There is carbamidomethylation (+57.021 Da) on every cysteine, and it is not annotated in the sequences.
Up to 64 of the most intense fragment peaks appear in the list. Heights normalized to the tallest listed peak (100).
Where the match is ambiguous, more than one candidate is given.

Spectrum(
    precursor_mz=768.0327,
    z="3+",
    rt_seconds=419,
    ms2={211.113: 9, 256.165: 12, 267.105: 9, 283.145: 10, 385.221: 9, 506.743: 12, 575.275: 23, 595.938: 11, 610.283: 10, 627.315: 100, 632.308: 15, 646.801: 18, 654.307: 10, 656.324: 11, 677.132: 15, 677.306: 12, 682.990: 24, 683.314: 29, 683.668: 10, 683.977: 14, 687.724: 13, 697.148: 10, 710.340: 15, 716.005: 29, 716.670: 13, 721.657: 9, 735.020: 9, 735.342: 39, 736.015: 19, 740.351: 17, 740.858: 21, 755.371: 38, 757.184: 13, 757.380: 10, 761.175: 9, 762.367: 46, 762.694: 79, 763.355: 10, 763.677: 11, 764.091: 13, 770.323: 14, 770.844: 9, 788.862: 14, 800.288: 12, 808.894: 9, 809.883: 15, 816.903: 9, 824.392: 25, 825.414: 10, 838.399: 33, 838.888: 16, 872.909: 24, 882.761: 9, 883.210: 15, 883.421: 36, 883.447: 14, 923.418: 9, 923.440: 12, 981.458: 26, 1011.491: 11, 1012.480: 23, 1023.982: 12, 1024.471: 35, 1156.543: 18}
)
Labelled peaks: {"y6": 627.315, "prec-NH3³⁺": 762.367, "y7": 755.371, "b15²⁺": 838.399, "y19³⁺": 716.005, "y18³⁺": 682.990, "y15²⁺": 872.909, "y13²⁺ M+1": 740.858, "y13²⁺": 740.351, "b13²⁺": 710.340, "y8": 883.447, "y18²⁺": 1023.982, "y16²⁺": 923.440, "b3": 256.165, "y9": 1011.491, "y6-NH3": 610.283, "y14²⁺": 808.894, "y20³⁺": 735.020}
Suggested sequence: VGVSNTQHSIMHQQQPGNSPR
Probability: 90%
Modifications: none | Formula: C94H152N34O32S | Monoisotopic mass: 2301.1033 Da | Share of listed intensity explained: 37% | Bond coverage: 11 of 20 | Residues the ladder does not order: S4-N5, S9-H12, P16-R21

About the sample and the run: Conditions of this sample: organism: Macaca fascicularis; material: sperm. The digesting enzyme was trypsin. Acquired on timsTOF Pro.